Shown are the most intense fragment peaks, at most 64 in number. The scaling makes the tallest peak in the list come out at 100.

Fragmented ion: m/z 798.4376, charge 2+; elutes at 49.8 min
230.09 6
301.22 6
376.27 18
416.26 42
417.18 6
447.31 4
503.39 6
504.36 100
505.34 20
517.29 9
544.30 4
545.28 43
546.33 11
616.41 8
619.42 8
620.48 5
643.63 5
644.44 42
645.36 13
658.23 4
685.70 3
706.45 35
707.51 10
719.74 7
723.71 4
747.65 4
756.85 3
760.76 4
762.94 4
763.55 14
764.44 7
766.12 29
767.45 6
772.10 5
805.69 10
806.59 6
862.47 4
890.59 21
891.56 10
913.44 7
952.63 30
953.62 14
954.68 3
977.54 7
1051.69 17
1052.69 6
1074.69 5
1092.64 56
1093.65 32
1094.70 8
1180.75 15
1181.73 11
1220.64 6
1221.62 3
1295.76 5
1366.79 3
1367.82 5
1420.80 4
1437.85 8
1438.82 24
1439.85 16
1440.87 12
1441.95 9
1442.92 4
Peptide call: (tmt)-ADEVFVSDGAK(tmt) (very strong)
PTMs: a TMT 6/10/11-plex tag on the N-terminus and a TMT 6/10/11-plex tag on K11; Molecular formula: C65[13C]8H116N14[15N]2O23; Monoisotopic mass: 1594.8608 Da; Matched intensity: 75%; Bonds covered: 10 of 10; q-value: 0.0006; From protein: Aminotransferase class I/classII large domain-containing protein (PECAL_4P15260, A0A8J2SWJ6); Location: 113-123; Protein's organism: Pelagomonas calceolata; Precursor neutral mass: 1594.861 Da
Matched peaks: y1 (376.27), y2 (447.31), y3 (504.36), y4 (619.42), y5 (706.45), y6 (805.69), y7 (952.63), y8 (1051.69), y9 (1180.75), y10 (1295.76), b1 (301.22), b2 (416.26), b3 (545.28), b4 (644.44), b6 (890.59), b7 (977.54), b8 (1092.64), b10 (1220.64), b8-H2O (1074.69), a3 (517.29), a4 (616.41), a5 (763.55), b2 iso1 (417.18), y3 iso1 (505.34), b3 iso1 (546.33), b4 iso1 (645.36), y5 iso1 (707.51), y6 iso1 (806.59), b6 iso1 (891.56), y7 iso1 (953.62), y8 iso1 (1052.69), b8 iso1 (1093.65), y9 iso1 (1181.73), b10 iso1 (1221.62)

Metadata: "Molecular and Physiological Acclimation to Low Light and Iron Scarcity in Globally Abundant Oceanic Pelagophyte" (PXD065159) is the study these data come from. The sample analysed here came from Pelagomonas calceolata. The sample: strain: CCMP1756; material: cells; medium: Aquil synthetic seawater; mixed conditions: iron replete, deplete and resupply at high and low light, day and night, plus pooled reference; fraction: 4. Digestion was done with trypsin. Acquired on LTQ Orbitrap Velos with CID. MS2 resolution: low (0.5 m/z tolerance).